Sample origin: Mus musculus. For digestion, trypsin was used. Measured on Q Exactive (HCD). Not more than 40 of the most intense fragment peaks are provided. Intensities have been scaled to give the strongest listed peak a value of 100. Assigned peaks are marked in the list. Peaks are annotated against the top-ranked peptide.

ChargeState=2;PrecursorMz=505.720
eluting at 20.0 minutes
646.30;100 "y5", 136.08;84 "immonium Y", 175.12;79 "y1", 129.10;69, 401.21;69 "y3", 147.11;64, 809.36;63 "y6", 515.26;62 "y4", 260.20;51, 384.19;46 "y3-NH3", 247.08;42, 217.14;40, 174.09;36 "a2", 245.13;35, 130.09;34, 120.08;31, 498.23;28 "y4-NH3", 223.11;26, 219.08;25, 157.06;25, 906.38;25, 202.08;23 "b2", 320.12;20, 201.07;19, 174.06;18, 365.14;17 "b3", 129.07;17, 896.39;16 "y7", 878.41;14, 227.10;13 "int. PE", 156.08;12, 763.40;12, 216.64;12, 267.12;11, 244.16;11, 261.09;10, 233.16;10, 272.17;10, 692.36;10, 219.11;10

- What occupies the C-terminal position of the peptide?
  Arginine (R).

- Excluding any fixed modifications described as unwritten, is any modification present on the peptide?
  No, none.

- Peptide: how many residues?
  It has 8 residues.

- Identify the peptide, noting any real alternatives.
  1. NSYMNPER 99%

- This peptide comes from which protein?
  Neprilysin (Mme, Q61391), residues 738 to 745.

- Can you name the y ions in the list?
  y1, y3, y4, y5, y6 and y7.

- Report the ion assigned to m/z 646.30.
  At m/z 646.30: y5, corresponding to the last 5 residues (MNPER), charge 1+.

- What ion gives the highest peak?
  m/z 646.30, ion y5, the last 5 residues (MNPER), charge 1+.